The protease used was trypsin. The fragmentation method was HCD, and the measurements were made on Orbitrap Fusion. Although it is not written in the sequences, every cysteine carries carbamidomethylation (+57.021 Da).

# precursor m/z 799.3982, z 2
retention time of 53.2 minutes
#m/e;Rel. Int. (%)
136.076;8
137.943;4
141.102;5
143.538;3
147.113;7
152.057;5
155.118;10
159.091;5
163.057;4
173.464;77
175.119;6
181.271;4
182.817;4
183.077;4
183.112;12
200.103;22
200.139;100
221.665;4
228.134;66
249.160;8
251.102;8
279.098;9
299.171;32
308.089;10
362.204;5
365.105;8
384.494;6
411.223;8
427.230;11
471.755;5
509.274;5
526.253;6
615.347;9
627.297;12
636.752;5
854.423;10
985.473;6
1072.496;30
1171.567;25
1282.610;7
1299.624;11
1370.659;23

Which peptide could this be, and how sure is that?
- NIAQVSINMTDYTK [confident]

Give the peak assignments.
ion	m/z
y1	147.113
y3	411.223
y4	526.253
y5	627.297
y8	985.473
y9	1072.496
y10	1171.567
y11	1299.624
y12	1370.659
b2	228.134
b3	299.171
b4	427.230
b5-NH3	509.274
a2	200.139
AQ internal	200.103
DY-CO internal	251.102
DY internal	279.098
imm. Y	136.076

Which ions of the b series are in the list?
b2, b3 and b4.